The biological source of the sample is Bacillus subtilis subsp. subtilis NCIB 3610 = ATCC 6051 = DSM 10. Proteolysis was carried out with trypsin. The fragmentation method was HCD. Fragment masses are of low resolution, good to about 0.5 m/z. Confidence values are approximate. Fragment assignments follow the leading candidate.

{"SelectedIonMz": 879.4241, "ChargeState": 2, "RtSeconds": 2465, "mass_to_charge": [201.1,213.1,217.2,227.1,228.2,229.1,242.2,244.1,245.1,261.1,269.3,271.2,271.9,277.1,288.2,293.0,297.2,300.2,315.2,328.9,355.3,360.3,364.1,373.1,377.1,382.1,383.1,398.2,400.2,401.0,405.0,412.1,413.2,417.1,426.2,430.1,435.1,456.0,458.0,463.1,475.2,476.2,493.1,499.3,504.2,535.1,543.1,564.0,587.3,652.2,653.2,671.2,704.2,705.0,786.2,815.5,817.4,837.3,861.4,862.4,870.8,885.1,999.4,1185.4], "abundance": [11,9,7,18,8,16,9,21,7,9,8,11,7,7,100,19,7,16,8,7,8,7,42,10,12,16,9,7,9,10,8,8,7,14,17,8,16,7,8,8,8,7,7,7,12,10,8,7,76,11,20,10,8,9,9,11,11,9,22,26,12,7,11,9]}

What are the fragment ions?
244.1 = y2 +PK | 315.2 = y3 +A | 430.1 = y4 +D | 543.1 = y5 +I | 671.2 = y6 +Q | 786.2 = y7 +D | 999.4 = y9 +NV | 1185.4 = y10 +W | 288.2 = b3 +ATD | 227.1 = y2-17 | 297.2 = y3-18 | 412.1 = y4-18 | 426.2 = b5-18

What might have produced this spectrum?
ATDGVEWNVDQIDAPK [99%]